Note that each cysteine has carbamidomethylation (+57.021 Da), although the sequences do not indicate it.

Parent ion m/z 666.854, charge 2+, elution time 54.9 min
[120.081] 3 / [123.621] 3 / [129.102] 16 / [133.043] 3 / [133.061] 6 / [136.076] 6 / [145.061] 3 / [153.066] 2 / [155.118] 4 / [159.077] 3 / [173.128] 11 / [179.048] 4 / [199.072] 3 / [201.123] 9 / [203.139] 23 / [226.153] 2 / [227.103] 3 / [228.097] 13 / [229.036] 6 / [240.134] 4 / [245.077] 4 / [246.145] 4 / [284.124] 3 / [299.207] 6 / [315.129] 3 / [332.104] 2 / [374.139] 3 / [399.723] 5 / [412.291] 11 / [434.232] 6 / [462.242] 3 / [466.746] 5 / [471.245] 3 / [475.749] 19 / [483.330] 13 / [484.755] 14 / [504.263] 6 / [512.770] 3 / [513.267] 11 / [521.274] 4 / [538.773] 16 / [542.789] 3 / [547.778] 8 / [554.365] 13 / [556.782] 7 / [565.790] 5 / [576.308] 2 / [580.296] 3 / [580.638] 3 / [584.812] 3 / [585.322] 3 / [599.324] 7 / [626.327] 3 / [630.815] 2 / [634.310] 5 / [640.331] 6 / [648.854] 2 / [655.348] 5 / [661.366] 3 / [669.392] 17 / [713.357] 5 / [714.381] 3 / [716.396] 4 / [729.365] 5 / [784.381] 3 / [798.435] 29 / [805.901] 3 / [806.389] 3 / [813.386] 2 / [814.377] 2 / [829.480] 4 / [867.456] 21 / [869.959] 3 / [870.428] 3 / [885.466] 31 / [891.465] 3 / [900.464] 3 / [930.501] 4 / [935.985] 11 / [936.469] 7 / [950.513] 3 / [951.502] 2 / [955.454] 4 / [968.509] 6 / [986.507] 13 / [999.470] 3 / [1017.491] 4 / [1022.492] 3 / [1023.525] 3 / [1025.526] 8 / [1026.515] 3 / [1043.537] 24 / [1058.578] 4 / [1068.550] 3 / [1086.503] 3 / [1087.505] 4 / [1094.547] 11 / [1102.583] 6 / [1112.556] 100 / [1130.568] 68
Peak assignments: b12-H2O (1112.556) | b12 (1130.568) | b9 (885.466) | b8 (798.435) | b11 (1043.537) | y2 (203.139) | b9-H2O (867.456) | b7 (669.392) | b10-H2O++ (484.755) | b6 (554.365) | b5 (483.330) | b10 (986.507) | b11-H2O++ (513.267) | b4 (412.291) | int SI-CO (173.128) | int SI (201.123) | b11-H2O (1025.526) | b12-H2O++ (556.782) | b3 (299.207) | b9-H2O++ (434.232) | b10-H2O (968.509) | b12++ (565.790) | b8++ (399.723) | int DE (245.077) | b11-NH3 (1026.515) | int TG (159.077) | int GS (145.061)
Proposed peptides: {"KGILAADESTGSIA": 0.99}
Modified residues: none | Molecular formula: C56H97N15O22 | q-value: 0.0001 | From protein: Fructose-bisphosphate aldolase A (ALDOA, P04075) | Protein positions: 28-41 | Organism: Homo sapiens | Neutral mass: 1331.693 Da | Stretches of unproven order: K1-I3, I13-A14

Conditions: Taxon: Homo sapiens. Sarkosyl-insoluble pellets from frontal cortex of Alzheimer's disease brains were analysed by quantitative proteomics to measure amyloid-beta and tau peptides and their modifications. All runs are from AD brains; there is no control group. Digestion: Lys-N. Fragmentation by HCD; spectra measured on Orbitrap Eclipse.